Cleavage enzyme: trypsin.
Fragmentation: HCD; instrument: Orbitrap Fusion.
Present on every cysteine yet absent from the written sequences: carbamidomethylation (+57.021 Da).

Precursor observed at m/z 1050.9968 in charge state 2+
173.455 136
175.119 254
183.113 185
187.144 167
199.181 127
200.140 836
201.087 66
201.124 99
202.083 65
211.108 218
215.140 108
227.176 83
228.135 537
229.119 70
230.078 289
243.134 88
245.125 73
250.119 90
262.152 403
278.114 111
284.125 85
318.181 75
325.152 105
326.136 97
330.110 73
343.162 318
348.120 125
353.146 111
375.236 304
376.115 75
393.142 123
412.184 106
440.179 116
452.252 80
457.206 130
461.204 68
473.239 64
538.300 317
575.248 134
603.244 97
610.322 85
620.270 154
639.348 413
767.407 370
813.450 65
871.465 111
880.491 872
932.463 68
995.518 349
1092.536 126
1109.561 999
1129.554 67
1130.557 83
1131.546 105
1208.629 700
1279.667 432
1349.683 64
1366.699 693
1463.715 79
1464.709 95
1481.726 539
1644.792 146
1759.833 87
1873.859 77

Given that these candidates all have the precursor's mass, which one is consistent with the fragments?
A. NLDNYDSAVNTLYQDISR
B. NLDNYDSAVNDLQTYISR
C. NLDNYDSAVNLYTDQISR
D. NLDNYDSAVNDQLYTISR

NLDNYDSAVNDLQTYISR, listed as B. Matched b and y ions: 15 for A, 19 for B, 15 for C and 17 for D.

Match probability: 0.99
Ion assignments: 175.119 = y_1+, 262.152 = y_2+, 375.236 = y_3+, 538.300 = y_4+, 639.348 = y_5+, 767.407 = y_6+, 880.491 = y_7+, 995.518 = y_8+, 1109.561 = y_9+, 1208.629 = y_10+, 1279.667 = y_11+, 1366.699 = y_12+, 1481.726 = y_13+, 1644.792 = y_14+, 1873.859 = y_16+, 228.135 = b_2+, 343.162 = b_3+, 457.206 = b_4+, 620.270 = b_5+, 245.125 = y_2-NH3+, 1092.536 = y_9-NH3+, 1349.683 = y_12-NH3+, 1463.715 = y_13-H2O+, 1464.709 = y_13-NH3+, 211.108 = b_2-NH3+, 325.152 = b_3-H2O+, 326.136 = b_3-NH3+, 440.179 = b_4-NH3+, 603.244 = b_5-NH3+, 200.140 = a_2+, 183.113 = int IS-H2O, 201.124 = int IS, 202.083 = int DN-CO, 229.119 = int LD, 230.078 = int DN, 250.119 = int NY-CO, 278.114 = int NY, 393.142 = int DNY